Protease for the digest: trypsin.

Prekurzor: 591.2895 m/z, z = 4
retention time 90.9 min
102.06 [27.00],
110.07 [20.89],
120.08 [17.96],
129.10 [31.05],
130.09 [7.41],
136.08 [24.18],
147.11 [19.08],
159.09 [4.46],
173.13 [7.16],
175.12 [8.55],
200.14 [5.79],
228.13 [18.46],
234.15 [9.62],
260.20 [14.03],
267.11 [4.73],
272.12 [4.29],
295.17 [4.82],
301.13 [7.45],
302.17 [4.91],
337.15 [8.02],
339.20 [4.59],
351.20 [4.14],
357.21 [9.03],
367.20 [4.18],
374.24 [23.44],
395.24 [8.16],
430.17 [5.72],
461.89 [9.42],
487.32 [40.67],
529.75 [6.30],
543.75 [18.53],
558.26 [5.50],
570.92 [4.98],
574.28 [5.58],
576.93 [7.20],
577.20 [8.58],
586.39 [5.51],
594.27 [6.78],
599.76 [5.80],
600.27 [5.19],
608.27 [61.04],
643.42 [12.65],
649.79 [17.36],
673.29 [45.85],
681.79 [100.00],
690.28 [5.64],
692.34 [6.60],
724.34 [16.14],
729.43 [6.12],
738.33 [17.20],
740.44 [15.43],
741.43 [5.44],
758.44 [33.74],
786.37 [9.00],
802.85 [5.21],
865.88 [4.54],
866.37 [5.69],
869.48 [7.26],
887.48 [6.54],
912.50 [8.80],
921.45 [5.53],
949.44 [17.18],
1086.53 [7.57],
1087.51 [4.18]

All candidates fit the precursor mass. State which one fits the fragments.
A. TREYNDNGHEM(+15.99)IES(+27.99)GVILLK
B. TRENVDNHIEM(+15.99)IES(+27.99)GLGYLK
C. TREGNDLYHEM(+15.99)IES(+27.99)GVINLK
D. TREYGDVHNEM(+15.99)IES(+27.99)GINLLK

Option: C; peptide: TREGNDLYHEM(+15.99)IES(+27.99)GVINLK.

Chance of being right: 0.90
Matched peaks:
imm(E)	102.06
imm(H)	110.07
y(1)-H2O	129.10
y(1)-NH3	130.09
imm(Y)	136.08
y(1)	147.11
int. IN-CO	200.14
int. IN	228.13
y(2)	260.20
int. HE	267.11
int. S(+27.99)GV	272.12
int. YH	301.13
b(6)^2	337.15
y(3)-NH3	357.21
y(3)	374.24
int. YHE	430.17
y(4)	487.32
b(9)^2	543.75
b(5)	558.26
int. YHEM(+15.99)	577.20
y(5)	586.39
b(10)-NH3^2	599.76
b(10)^2	608.27
y(6)	643.42
b(6)	673.29
b(11)^2	681.79
b(12)^2	738.33
y(7)-H2O	740.44
y(7)	758.44
b(7)	786.37
b(13)^2	802.85
y(8)	887.48
b(8)	949.44